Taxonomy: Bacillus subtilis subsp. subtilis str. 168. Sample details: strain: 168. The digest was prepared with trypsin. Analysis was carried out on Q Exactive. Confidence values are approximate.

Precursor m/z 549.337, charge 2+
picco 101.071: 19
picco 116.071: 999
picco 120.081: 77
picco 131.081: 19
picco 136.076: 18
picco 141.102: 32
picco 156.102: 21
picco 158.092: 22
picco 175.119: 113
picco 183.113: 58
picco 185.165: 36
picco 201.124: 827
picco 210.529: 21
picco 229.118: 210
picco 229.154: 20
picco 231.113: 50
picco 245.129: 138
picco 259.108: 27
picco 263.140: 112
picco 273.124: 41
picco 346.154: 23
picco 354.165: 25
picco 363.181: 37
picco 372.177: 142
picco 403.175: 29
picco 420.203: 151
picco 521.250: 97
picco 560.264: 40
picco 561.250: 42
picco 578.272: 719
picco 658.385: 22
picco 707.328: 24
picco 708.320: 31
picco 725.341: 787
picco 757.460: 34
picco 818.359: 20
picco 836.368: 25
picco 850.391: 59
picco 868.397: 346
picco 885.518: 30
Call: VLQVE[+14.0157]LINR
Assignment confidence: 0.35
Precursor neutral mass: 1096.659 Da
What each peak is: 101.071 immonium Q; 158.092 y1-NH3; 175.119 y1; 185.165 a2; 658.385 y5; 757.460 y6; 885.518 y7